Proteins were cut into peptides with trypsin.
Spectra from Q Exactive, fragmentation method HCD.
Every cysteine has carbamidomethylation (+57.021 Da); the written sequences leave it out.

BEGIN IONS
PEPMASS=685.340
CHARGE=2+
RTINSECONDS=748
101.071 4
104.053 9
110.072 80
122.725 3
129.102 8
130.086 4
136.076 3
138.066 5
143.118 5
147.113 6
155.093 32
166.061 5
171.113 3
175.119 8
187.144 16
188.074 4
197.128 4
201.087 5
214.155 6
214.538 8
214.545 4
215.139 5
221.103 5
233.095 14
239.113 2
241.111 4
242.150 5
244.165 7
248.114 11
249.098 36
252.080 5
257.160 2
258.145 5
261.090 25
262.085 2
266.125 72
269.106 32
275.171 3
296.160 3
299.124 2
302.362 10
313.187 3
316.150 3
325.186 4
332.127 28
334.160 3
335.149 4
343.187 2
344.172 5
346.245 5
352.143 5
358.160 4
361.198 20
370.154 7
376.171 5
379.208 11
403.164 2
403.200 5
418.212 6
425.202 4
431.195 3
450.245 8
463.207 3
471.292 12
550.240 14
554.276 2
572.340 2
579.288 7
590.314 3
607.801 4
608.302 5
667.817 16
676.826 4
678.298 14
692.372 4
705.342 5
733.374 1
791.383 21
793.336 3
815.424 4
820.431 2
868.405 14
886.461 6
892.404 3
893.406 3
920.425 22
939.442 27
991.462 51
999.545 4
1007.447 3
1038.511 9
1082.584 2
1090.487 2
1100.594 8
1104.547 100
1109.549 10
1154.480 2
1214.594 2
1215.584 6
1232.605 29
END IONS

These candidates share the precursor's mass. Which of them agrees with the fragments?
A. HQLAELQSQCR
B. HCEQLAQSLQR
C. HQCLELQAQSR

Result: A, HQLAELQSQCR.

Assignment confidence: fairly confident
Interpreted peaks: 101.071 Q immonium, 110.072 H immonium, 175.119 y1, 201.087 internal-AE, 214.155 internal-QL-CO, 242.150 internal-QL, 248.114 b2-H2O, 249.098 b2-NH3, 266.125 b2, 313.187 internal-QLA, 335.149 y2, 361.198 b3-H2O, 379.208 b3, 450.245 b4, 463.207 y3, 550.240 y4, 579.288 b5, 607.801 y10-H2O²⁺, 608.302 y10-H2O²⁺ isotope, 676.826 p-NH3²⁺, 678.298 y5, 692.372 b6, 791.383 y6, 820.431 b7, 920.425 y7, 991.462 y8, 1104.547 y9, 1214.594 y10-H2O, 1215.584 y10-NH3, 1232.605 y10